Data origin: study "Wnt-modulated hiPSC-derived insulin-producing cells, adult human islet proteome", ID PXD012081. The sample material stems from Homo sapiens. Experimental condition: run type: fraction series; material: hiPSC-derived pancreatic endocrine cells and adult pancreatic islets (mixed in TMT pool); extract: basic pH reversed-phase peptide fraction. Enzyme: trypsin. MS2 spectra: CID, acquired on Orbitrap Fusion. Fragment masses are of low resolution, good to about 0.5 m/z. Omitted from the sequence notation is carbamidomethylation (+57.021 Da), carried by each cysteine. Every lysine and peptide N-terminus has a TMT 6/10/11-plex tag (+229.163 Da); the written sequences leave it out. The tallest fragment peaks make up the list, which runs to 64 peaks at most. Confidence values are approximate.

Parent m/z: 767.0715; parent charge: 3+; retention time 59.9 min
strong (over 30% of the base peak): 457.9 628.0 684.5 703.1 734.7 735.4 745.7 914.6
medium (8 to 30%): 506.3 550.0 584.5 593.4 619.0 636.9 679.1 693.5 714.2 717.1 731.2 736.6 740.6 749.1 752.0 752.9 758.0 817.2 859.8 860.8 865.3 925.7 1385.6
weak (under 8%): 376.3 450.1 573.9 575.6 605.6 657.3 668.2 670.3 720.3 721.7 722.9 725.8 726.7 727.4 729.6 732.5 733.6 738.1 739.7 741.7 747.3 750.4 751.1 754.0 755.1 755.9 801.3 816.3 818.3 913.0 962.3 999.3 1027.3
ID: EPSSMHISSSLPPDTQK (confident, 99%)
Modified residues: only the fixed ones
Protein's organism: Homo sapiens
Neutral mass: 2298.193 Da
Residues the ladder does not order: E1-I7, D14-Q16
Fragment annotation:
376.3  y1
720.3  y4
817.2  y5
914.6  y6
457.9  y6++
506.3  b7++
550.0  b8++
593.4  b9++
636.9  b10++
1385.6  b11
693.5  b11++
584.5  b9-H2O++
628.0  b10-H2O++
684.5  b11-H2O++
818.3  y5 M+1